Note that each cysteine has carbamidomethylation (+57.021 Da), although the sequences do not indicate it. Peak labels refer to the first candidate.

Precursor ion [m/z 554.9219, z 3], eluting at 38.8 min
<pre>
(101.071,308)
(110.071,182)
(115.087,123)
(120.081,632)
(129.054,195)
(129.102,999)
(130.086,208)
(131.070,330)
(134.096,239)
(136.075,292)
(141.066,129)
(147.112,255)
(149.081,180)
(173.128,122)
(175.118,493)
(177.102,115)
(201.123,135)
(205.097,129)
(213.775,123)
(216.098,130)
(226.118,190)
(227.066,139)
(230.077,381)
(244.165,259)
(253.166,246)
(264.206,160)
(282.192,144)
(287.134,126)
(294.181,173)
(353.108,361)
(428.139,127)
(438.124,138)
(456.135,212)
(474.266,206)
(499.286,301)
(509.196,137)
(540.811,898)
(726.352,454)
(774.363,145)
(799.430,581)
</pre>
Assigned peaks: 175.12 = y1, 726.35 = y6, 201.12 = b2, 173.13 = a2, 101.07 = Imm-Q, 110.07 = Imm-H, 120.08 = Imm-F
Potential peptides:
1) LSQAMGFSDPTTHDR (weak, 60%)

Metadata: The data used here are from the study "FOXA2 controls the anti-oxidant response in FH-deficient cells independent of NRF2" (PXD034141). Material from Mus musculus was analysed. Enzyme: trypsin. Instrument used: Q Exactive HF. Fragmentation used: HCD.